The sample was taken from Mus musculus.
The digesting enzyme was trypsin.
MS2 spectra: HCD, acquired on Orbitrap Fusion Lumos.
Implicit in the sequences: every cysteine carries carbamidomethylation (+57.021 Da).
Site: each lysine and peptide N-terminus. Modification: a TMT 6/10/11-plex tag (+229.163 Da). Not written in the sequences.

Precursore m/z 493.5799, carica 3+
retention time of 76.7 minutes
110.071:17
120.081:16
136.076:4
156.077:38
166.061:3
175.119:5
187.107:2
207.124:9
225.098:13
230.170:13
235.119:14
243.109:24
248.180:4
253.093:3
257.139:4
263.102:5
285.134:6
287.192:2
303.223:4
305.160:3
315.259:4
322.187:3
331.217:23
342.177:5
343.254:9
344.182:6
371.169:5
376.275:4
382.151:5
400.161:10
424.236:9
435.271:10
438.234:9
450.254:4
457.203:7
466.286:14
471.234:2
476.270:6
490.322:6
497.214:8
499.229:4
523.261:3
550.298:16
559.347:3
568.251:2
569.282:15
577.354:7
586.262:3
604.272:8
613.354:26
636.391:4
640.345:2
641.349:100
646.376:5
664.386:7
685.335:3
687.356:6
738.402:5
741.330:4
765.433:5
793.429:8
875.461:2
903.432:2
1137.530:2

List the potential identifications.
{"TYFPHFDVSH": "99%"}

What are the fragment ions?
y1 156.077, y2 243.109, y3 342.177, y4 457.203, y5 604.272, y6 741.330, y6²⁺ 371.169, b1 331.217, b3 641.349, b4 738.402, b5 875.461, b5²⁺ 438.234, b7²⁺ 569.282, y2-H2O 225.098, y5-H2O 586.262, b2-H2O 476.270, a1 303.223, a2 466.286, a3 613.354, internal-VS 187.107, internal-PH-CO 207.124, internal-PH 235.119, internal-HF-CO 257.139, internal-FD 263.102, internal-HF 285.134, internal-HFD 400.161, internal-PHFD 497.214, internal-HFDV 499.229, imm(H) 110.071, imm(F) 120.081, imm(Y) 136.076, tag ion 230.170